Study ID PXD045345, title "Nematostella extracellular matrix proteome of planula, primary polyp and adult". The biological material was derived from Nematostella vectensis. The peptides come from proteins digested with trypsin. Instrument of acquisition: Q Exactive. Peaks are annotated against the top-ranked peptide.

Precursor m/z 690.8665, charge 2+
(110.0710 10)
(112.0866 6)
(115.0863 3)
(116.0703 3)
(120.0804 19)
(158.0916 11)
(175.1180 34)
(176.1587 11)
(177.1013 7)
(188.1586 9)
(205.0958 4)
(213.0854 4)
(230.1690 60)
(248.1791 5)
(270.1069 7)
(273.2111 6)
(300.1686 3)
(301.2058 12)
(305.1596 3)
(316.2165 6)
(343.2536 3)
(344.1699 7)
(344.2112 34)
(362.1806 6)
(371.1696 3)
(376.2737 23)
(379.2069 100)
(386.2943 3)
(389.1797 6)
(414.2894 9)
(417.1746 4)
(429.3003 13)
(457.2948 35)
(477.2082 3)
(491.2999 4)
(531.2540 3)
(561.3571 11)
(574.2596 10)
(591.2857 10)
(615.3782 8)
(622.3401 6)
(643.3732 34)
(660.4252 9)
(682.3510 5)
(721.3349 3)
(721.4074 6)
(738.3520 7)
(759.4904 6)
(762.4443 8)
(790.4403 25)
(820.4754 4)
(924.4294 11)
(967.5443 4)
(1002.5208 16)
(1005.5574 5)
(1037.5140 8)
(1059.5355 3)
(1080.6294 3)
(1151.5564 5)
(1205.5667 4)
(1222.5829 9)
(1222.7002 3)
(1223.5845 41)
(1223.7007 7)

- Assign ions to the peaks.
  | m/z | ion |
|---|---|
| 175.12 | y1 +R |
| 379.21 | y3 +GF |
| 591.29 | y5 +PD |
| 738.35 | y6 +F |
| 924.43 | y7 +W |
| 1037.51 | y8 +L |
| 344.21 | b1 +(+229.16)-N |
| 457.29 | b2 +L |
| 643.37 | b3 +W |
| 790.44 | b4 +F |
| 1002.52 | b6 +PD |
| 1059.54 | b7 +G |
| 158.09 | y1-NH3 |
| 305.16 | y2-NH3 |
| 362.18 | y3-NH3 |
| 477.21 | y4-NH3 |
| 574.26 | y5-NH3 |
| 316.22 | a1 |
| 429.30 | a2 |
| 615.38 | a3 |
| 762.44 | a4 |
| 682.35 | prec-NH3^2+ |
| 177.10 | internal-GF-CO |
| 205.10 | internal-GF |
| 213.09 | internal-PD |
| 270.11 | internal-PDG |
| 300.17 | internal-LW |
| 417.17 | internal-FPDG |
| 112.09 | imm. R-NH3 |
| 120.08 | imm. F |
| 230.17 | intact tag |

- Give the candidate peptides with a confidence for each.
  (+229.16)-NLWFPDGFR
Certainty: almost certain, 99%

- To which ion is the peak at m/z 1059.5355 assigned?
  The signal at m/z 1059.5355 is annotated b7: the first 7 residues (NLWFPDG), charge 1+.